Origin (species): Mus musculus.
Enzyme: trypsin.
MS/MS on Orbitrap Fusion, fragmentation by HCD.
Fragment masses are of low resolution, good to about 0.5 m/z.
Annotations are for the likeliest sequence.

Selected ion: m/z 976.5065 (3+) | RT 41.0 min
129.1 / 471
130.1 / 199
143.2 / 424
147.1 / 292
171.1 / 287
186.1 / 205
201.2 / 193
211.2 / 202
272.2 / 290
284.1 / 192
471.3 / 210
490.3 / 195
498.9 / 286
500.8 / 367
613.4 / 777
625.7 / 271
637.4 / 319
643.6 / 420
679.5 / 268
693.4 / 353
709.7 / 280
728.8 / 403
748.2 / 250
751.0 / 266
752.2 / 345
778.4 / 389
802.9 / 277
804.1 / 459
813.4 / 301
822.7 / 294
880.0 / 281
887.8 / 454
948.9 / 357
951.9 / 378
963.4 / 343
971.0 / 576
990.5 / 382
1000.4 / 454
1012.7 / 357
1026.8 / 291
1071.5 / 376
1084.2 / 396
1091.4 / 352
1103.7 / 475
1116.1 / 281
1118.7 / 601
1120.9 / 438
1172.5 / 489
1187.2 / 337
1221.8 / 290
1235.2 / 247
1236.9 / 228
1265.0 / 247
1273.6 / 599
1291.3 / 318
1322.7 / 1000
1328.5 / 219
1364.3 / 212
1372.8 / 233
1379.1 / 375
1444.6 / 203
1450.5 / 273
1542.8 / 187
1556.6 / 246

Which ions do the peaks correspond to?
147.1 (y1); 613.4 (y6); 1000.4 (y10); 500.8 (y10²⁺); 1172.5 (y12); 1273.6 (y13); 637.4 (y13²⁺); 1372.8 (y14); 1542.8 (y16); 963.4 (y19²⁺); 1120.9 (y22²⁺); 1221.8 (y24²⁺); 1265.0 (y25²⁺); 1322.7 (y26²⁺); 1379.1 (y27²⁺); 171.1 (b2); 284.1 (b3); 693.4 (b13²⁺); 778.4 (b15²⁺); 1235.2 (b25²⁺); 129.1 (y1-H2O)

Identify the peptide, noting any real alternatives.
GIIDSTTGEQRQVVAVTGDGTNDGPALKK [0.99]

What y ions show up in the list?
y1, y6, y10, y12, y13, y14, y16, y19, y22, y24, y25, y26 and y27.

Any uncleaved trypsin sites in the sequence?
n = 2; after R11 and K28.